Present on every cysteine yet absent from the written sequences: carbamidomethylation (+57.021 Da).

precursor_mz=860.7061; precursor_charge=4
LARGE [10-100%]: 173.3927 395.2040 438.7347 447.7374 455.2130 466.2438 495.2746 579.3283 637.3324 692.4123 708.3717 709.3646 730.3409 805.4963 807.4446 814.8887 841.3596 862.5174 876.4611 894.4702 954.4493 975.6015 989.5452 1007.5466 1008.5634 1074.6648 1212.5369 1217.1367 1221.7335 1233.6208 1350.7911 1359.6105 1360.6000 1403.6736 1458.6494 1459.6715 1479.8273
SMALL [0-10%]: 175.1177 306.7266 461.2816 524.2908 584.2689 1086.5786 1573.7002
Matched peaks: 175.1177 -> y1; 395.2040 -> y3; 466.2438 -> y4; 579.3283 -> y5; 692.4123 -> y6; 805.4963 -> y7; 862.5174 -> y8; 975.6015 -> y9; 1074.6648 -> y10; 1221.7335 -> y11; 1350.7911 -> y12; 1479.8273 -> y13; 1217.1367 -> y21(2+); 637.3324 -> b6; 708.3717 -> b7; 807.4446 -> b8; 894.4702 -> b9; 447.7374 -> b9(2+); 1007.5466 -> b10; 876.4611 -> b9-18; 438.7347 -> b9-18(2+); 989.5452 -> b10-18; 495.2746 -> b10-18(2+); 455.2130 -> internal-PELD
Best match: AHLSEVAVSLPELDEEQLEEFVIGLLLAGYR
Confidence: 0.99
Runners-up: none close
Mods: none
Precursor error: +0.9 ppm
Explained intensity: 71%
Bonds covered: 17 of 30
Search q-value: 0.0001
Protein: Probable cytosol aminopeptidase (pepA, A0A0D8FY16)
Observed mass: 3438.795 Da
Order not fixed by the main ion series: A1-V6, P11-L18, G29-Y30

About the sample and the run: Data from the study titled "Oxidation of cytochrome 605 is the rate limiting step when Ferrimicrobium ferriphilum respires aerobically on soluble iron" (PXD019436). Sample source (organism): Ferrimicrobium acidiphilum DSM 19497. Recorded for this sample: run type: fraction series; strain: DSM 19497; material: cells; fraction: basic reverse phase fraction 04. Digestion was done with trypsin. Mass spectrometer Orbitrap Fusion, fragmentation HCD.